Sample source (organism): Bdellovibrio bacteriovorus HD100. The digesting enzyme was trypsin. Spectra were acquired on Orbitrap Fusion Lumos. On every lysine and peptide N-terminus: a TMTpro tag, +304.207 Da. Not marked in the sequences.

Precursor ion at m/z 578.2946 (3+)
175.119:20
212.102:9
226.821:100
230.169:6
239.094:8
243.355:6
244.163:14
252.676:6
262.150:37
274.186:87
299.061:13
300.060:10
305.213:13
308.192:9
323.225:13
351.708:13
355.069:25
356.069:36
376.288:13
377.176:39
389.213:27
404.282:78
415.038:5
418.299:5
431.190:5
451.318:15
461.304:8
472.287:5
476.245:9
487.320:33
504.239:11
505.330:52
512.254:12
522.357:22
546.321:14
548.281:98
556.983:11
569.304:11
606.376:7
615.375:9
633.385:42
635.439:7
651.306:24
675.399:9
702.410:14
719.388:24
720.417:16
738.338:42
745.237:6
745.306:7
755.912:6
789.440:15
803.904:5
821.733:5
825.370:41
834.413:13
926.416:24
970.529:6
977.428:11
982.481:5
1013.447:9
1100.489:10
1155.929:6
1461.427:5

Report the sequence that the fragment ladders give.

The precursor, m/z 578.2946 with charge state 3+, has neutral mass 1731.862 Da.

y series, reading in from the C-terminus, initial value water plus a proton (19.018):
y1 175.119: +156.101 = R
y2 274.186: +99.067 = V
y3 389.213: +115.027 = D
y4 504.239: +115.026 = D
y5 651.306: +147.067 = F
y6 738.338: +87.032 = S
y7 825.370: +87.032 = S
y8 926.416: +101.046 = T
y9 1013.447: +87.031 = S
y10 1100.489: +87.042 = S
End of the y ladder to MH+: 632.38 = a gap that this step does not resolve

For the b series, read from the N-terminus and start from a proton (1.007):
b1 404.282: +403.275 = V with the terminal +304.21
b2 505.330: +101.048 = T
b3 633.385: +128.055 = Q
b4 720.417: +87.032 = S

The peptide comes out as VTQSSTSSFDDVR, calculated mass 1731.860 Da.

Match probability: 99%
Fragment ions: [(175.119, "y1"), (274.186, "y2"), (389.213, "y3"), (504.239, "y4"), (651.306, "y5"), (738.338, "y6"), (825.370, "y7"), (926.416, "y8"), (1013.447, "y9"), (1100.489, "y10"), (404.282, "b1"), (505.330, "b2"), (633.385, "b3"), (720.417, "b4"), (487.320, "b2-H2O"), (615.375, "b3-H2O"), (702.410, "b4-H2O"), (789.440, "b5-H2O"), (376.288, "a1"), (305.213, "whole tag")]